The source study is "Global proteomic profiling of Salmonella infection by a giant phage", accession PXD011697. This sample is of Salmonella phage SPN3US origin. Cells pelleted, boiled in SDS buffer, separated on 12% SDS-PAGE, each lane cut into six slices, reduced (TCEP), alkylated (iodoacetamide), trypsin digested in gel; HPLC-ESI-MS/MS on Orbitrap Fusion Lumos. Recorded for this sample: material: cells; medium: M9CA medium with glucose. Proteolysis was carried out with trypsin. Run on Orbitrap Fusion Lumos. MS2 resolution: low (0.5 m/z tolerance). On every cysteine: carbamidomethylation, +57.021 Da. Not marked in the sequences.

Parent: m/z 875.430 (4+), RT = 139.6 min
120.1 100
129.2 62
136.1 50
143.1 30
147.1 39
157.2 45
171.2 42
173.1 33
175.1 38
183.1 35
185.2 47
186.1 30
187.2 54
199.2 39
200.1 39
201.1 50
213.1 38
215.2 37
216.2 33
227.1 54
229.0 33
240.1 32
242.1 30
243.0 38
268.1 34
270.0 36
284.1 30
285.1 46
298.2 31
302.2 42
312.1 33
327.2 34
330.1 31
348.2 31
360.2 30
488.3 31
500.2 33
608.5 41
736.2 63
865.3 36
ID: AITVNLELQQSSQSQVDSSTIFSGIEGAEMSNK (confidence 60%)
Explained peaks: immonium F at 120.1; y1 at 147.1; a2 at 157.2; b2 at 185.2; y3 at 348.2; y7 at 736.2; y8 at 865.3